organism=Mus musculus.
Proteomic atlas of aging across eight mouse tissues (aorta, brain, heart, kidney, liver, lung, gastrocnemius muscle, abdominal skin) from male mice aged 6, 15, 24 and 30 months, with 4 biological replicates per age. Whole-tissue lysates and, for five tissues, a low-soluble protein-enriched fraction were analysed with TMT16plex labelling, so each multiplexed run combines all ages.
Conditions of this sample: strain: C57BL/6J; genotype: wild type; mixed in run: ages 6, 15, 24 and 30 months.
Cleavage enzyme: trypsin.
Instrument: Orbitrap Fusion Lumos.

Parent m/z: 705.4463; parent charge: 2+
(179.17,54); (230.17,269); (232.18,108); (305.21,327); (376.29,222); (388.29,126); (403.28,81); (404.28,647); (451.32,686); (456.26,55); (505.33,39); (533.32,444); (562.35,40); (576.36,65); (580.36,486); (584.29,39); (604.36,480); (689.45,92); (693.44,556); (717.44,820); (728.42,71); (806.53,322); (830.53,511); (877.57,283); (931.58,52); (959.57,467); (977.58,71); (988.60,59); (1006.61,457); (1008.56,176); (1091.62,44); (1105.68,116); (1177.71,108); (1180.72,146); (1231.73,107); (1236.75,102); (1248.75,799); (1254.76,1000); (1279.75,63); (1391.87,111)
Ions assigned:
451.32 y1 +K[+304.2071]
580.36 y2 +E
693.44 y3 +L
806.53 y4 +I
877.57 y5 +A
1006.61 y6 +E
404.28 b1 +[+304.2071]-V
533.32 b2 +E
604.36 b3 +A
717.44 b4 +I
830.53 b5 +L
959.57 b6 +E
562.35 y2-H2O
988.60 y6-H2O
376.29 a1
505.33 a2
576.36 a3
689.45 a4
931.58 a6
305.21 tag ion
Proposed peptides:
1. [+304.2071]-VEAILEK[+304.2071] (0.99)
Mods: a TMTpro tag on the N-terminus and a TMTpro tag on K7; Share of listed intensity explained: 66%; Backbone bonds with an ion: 6 of 6; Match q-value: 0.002; Protein match: BAG family molecular chaperone regulator 3 (Bag3, Q9JLV1); Residues: 430-436; Taxon: Mus musculus; Observed mass: 1408.878 Da